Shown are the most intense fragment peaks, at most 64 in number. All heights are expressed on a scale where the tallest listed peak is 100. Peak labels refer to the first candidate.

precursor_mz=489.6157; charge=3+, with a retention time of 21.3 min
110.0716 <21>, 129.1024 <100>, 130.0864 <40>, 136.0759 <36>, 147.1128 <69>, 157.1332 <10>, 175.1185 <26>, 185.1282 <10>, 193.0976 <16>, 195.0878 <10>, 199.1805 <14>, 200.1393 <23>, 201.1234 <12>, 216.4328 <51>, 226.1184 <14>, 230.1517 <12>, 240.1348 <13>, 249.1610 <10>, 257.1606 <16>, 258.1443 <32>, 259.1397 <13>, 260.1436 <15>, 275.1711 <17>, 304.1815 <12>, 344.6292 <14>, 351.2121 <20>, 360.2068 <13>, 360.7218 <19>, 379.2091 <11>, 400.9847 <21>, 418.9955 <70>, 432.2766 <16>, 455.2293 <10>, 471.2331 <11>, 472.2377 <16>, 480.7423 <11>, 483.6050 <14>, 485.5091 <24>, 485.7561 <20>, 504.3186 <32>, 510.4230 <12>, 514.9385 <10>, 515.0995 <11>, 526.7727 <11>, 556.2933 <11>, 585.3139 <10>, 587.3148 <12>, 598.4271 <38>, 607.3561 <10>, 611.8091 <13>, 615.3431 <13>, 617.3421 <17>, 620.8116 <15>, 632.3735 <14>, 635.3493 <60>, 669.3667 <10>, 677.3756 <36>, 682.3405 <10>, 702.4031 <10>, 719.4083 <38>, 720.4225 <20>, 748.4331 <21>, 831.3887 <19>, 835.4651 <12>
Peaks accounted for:
y1 147.1128
y2 275.1711
y4 504.3186
y5 632.3735
y6 719.4083
y6++ 360.2068
y11++ 677.3756
b5 635.3493
b6 748.4331
b7 835.4651
y1-H2O 129.1024
y1-NH3 130.0864
y2-H2O 257.1606
y2-NH3 258.1443
y5-NH3 615.3431
b2-H2O 259.1397
b5-H2O 617.3421
a2 249.1610
a5 607.3561
p-H2O+++ 483.6050
Y immonium 136.0759
Plausible peptides: {"LYRTTLSQTKQK": 0.99}
Modifications: none; Chemical formula: C64H111N19O20; Monoisotopic mass: 1465.8253 Da; From protein: Unconventional myosin-Ib (Myo1b, P46735); Neutral mass: 1465.825 Da; Order not shown by the fragments: Y2-T5, T9-K10

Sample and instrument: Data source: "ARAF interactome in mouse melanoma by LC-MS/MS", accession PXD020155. The sample was sourced from Mus musculus. Sample details: strain: NRAS-mutated mouse melanoma cells; material: cultured melanoma cells; medium: HAM F-12 with 10% fetal bovine serum; extract: anti-ARAF immunoprecipitation, on-bead tryptic digest. The proteins were cleaved with trypsin. For these measurements the instrument was Q Exactive HF-X and fragmentation was done by HCD.